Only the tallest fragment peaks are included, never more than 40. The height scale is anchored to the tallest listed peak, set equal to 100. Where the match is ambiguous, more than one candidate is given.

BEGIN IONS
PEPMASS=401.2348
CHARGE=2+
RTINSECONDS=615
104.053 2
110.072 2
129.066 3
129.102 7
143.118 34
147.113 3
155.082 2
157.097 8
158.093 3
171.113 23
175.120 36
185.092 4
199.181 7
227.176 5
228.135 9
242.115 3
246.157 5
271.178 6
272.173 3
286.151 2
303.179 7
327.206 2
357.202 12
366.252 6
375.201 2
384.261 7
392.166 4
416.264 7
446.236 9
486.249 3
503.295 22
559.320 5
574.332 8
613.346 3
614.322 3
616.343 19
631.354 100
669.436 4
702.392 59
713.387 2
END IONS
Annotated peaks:
631.354,y7
702.392,y8
175.120,y1
143.118,a2
171.113,b2
503.295,y5
228.135,b3
574.332,y6
416.264,y4
303.179,y3
246.157,y2
158.093,y1-17
614.322,y7-17
613.346,y7-18
129.066,internal-AG
286.151,y3-17
Candidate sequences: {"VAGASLGAR": "high, 99%"}
PTMs: none
Calculated mass: 800.4505 Da
Precursor mass error: +5.7 ppm
Cleavages seen: 8 of 8
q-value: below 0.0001
Protein's organism: Methanococcus maripaludis
Likely also present: SPGLAEAR, 2+, precursor 400.72. Ions: b2 185.092, b3 242.115, y3 375.201, y4 446.236, y5 559.320, y6 616.343

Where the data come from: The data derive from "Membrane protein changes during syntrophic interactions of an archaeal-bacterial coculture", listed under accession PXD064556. The study covers Nitratidesulfovibrio vulgaris str. Hildenborough and Methanococcus maripaludis S2. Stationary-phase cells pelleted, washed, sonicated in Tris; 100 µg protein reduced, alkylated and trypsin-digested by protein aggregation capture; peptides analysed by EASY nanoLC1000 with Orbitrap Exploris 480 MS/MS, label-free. Proteins were subjected to digestion with trypsin. Run on Orbitrap Exploris 480, fragmented with HCD.